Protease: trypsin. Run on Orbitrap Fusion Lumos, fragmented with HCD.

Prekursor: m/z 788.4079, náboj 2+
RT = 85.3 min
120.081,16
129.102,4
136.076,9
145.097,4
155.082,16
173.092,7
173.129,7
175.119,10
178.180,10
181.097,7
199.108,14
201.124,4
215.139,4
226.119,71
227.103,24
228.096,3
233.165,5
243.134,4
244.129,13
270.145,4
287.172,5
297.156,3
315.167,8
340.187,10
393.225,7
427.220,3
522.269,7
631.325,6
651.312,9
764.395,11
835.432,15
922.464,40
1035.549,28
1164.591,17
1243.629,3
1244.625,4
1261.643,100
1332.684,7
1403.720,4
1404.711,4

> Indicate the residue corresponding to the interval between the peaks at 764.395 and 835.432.
The two peaks differ by 71.037; this matches alanine (A), residue mass 71.037.

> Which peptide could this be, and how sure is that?
ATAAPELSALEEAFR
Confidence: 0.99

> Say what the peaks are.
- Imm-F, 120.08
- a2, 145.10
- b2-H2O, 155.08
- b2, 173.09
- internal LS-CO, 173.13
- y1, 175.12
- internal PE-CO, 199.11
- internal LS, 201.12
- internal EL-CO, 215.14
- b3-H2O, 226.12
- internal PE, 227.10
- internal EL, 243.13
- b3, 244.13
- a4, 287.17
- b4-H2O, 297.16
- b4, 315.17
- internal PEL, 340.19
- y3, 393.23
- internal PELS, 427.22
- y4, 522.27
- y11 2+, 631.33
- y5, 651.31
- y6, 764.40
- y7, 835.43
- y8, 922.46
- y9, 1035.55
- y10, 1164.59
- y11-H2O, 1243.63
- y11-NH3, 1244.63
- y11, 1261.64
- y12, 1332.68
- y13, 1403.72